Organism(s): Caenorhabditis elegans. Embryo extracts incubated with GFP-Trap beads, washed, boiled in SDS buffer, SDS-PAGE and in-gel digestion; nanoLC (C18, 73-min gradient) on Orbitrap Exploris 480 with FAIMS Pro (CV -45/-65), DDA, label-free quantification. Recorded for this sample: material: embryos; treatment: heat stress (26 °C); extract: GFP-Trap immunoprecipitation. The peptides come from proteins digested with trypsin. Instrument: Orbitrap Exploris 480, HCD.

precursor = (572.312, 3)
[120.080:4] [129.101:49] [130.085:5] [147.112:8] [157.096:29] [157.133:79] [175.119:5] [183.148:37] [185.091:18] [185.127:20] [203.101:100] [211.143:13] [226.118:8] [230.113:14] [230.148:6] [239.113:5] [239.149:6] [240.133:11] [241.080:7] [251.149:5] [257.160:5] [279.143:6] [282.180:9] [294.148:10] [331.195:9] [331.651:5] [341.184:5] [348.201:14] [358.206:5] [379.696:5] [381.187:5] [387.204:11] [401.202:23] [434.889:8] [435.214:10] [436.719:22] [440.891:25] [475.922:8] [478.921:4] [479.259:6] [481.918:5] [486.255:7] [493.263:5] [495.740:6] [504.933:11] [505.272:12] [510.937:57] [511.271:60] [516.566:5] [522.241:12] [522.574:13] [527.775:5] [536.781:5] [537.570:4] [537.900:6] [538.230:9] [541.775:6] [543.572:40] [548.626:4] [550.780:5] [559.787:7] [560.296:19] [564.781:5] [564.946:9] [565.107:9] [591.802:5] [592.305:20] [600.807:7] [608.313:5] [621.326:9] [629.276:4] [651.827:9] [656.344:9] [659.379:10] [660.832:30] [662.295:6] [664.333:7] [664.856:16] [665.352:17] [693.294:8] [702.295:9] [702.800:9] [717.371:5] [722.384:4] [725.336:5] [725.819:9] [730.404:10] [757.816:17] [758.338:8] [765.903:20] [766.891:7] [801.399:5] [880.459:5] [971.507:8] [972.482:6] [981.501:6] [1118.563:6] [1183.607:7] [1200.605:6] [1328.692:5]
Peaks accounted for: 203.101 y2; 331.195 y3; 560.296 y5; 659.379 y6; 730.404 y7; 541.775 y11^2+; 1183.607 y12; 592.305 y12^2+; 660.832 y13^2+; 717.371 y14^2+; 765.903 y15^2+; 510.937 y15^3+; 185.127 b2; 282.180 b3; 493.263 b10^2+; 185.091 y2-H2O; 157.096 y3-H2O^2+; 651.827 y13-H2O^2+; 157.133 a2; 348.201 int(PIH); 358.206 int(TQK); 511.271 y15^3+ M+1
Possible peptides:
1. ALPIHTSAGHAVTQKPS - 99%
Modified residues: none | Molecular formula: C75H123N23O23 | Calculated monoisotopic mass: 1713.9162 Da | Backbone bonds with an ion: 10 of 16 | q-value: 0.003 | From protein: Stress-induced protein 1 (sip-1, Q20363) | Position in protein: 135-151 | Organism: Caenorhabditis elegans | Neutral mass: 1713.914 Da | Termini: one end was not made by the enzyme | Stretches of unproven order: A1-L2, S7-H10, T13-Q14, P16-S17